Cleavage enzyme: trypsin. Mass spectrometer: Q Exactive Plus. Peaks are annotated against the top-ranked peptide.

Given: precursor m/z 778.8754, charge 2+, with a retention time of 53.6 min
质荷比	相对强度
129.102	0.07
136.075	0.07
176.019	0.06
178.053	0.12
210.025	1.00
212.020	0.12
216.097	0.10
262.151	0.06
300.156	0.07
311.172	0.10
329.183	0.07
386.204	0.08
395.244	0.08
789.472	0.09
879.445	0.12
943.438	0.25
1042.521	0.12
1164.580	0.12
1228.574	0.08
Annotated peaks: 216.097: b2, 300.156: int(LGE), 311.172: b3-18, 329.183: b3, 386.204: b4, 879.445: y8-64, 943.438: y8, 1042.521: y9, 1164.580: y11-64, 1228.574: y11
First choice: [Carbamyl]-ATLGEVGNAEHM[Oxidation]LR
Reliability: 35%
Other candidates: other (prob. 65%)
Observed mass: 1555.736 Da